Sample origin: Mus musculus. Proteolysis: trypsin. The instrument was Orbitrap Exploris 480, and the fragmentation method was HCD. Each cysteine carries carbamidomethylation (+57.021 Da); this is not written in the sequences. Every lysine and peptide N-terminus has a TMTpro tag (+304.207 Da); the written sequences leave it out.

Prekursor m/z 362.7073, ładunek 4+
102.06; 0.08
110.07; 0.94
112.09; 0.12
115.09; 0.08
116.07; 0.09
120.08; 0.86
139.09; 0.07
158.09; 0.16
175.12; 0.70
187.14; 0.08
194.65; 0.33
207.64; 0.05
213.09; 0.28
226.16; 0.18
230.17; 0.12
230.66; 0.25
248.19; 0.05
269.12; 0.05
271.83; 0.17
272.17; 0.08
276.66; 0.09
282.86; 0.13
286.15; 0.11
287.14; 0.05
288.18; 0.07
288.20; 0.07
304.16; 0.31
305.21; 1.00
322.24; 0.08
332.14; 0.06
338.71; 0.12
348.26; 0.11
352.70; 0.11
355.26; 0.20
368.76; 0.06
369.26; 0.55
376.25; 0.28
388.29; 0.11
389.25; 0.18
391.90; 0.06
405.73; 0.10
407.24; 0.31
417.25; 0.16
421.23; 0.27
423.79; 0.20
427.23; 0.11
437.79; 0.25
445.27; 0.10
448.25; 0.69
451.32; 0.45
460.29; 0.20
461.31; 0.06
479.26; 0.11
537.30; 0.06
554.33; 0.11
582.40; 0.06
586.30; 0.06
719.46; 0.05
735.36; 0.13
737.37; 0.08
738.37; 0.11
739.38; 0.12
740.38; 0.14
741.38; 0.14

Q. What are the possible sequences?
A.
1. NREHFATIR (0.99)

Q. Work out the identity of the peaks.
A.
| m/z | ion |
|---|---|
| 102.06 | imm E |
| 110.07 | imm H |
| 112.09 | imm R-NH3 |
| 120.08 | imm F |
| 158.09 | y1-NH3 |
| 175.12 | y1 |
| 288.18 | b2++ |
| 288.20 | y2 |
| 305.21 | intact tag |
| 352.70 | b3++ |
| 389.25 | y3 |
| 421.23 | b4++ |
| 460.29 | y4 |

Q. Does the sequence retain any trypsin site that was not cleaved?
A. Number missed: 1, directly after R2.

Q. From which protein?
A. Serine/threonine-protein kinase TAO1 (Taok1, Q5F2E8), residues 434 to 442.